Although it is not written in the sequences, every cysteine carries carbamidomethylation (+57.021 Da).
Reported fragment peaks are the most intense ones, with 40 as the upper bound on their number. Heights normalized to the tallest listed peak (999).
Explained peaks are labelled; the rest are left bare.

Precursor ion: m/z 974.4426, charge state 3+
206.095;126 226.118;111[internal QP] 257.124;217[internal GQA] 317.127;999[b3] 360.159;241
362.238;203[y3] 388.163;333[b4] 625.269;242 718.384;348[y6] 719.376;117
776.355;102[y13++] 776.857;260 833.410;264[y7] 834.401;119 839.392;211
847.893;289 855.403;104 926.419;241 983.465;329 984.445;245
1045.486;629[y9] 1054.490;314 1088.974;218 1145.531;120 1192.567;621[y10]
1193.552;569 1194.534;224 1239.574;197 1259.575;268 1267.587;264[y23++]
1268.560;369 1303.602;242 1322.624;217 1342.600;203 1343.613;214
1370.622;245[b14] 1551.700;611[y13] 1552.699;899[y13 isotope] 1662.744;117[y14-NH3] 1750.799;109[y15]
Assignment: MGQAGSTISNSHAQPFDFPDDNQNSKK (confidence 0.90)
Modified residues: none
Monoisotopic mass: 2920.3046 Da
Explained intensity: 52%
Cleavages seen: 9 of 26
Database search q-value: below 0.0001
Source protein: Gap junction protein (GJA1, F7C314)
Residues: 320-346
Measured neutral mass: 2920.306 Da
Order not fixed by the main ion series: M1-Q3, G5-H12, A13-Q14, P15-D17, P19-D20, N22-N24, S25-K27

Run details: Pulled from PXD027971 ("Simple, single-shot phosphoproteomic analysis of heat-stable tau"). Organisms in this study: Macaca mulatta and Rattus norvegicus. Sample details: material: dorsolateral prefrontal cortex; time: 19.5 years of age; age group: aged, low tau phosphorylation; extract: heat-stable fraction, total lysate (unenriched). Digested with trypsin. Acquired on Q Exactive.